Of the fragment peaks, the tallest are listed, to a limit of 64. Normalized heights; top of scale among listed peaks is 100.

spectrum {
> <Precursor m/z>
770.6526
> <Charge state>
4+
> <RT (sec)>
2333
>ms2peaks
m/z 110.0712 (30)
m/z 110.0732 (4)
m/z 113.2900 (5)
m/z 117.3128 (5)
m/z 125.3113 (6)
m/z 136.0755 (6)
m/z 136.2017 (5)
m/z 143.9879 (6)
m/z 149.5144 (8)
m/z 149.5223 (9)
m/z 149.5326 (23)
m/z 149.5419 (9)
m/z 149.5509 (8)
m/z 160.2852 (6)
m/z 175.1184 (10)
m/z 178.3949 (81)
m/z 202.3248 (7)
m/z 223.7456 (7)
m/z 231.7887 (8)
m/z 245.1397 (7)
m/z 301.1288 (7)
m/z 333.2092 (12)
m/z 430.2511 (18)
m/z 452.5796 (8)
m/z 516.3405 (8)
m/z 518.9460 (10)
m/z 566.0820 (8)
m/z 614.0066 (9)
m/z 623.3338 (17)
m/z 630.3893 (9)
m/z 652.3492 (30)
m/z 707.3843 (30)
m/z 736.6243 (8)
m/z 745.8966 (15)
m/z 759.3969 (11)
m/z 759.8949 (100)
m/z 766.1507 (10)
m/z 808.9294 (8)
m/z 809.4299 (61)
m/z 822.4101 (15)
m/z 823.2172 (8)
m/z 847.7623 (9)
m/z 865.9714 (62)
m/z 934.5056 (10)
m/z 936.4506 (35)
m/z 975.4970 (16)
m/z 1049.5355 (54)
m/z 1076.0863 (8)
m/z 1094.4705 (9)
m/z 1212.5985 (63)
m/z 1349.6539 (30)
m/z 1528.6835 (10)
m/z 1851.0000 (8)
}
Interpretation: (tmtpro)-SVRPDQTSQTNVLHYLNDGQVTFR
How sure: 90%
Modified residues: a TMTpro tag on the N-terminus | Monoisotopic mass: 3078.5807 Da | Precursor mass error: +0.2 ppm | Bond coverage: 11 of 23 | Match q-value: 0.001 | Observed mass: 3078.581 Da
Fragment annotation:
m/z 110.0712: immonium H
m/z 136.0755: immonium Y
m/z 175.1184: y1
m/z 301.1288: int. HY
m/z 430.2511: b5^2+
m/z 623.3338: b14^3+
m/z 630.3893: b3-17
m/z 652.3492: b9^2+
m/z 707.3843: y6
m/z 759.8949: b11^2+
m/z 766.1507: prec-18^4+
m/z 809.4299: b12^2+
m/z 822.4101: y7
m/z 865.9714: b13^2+
m/z 934.5056: b14^2+
m/z 936.4506: y8
m/z 1049.5355: y9
m/z 1212.5985: y10
m/z 1349.6539: y11

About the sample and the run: organism=Saccharomyces cerevisiae. Sample conditions: strain: W303; material: cells; genotype: wild type; medium: YEPD (yeast extract, peptone, glucose); method: TMT isobaric labelling. The proteins underwent trypsin digestion. Fragmentation by HCD.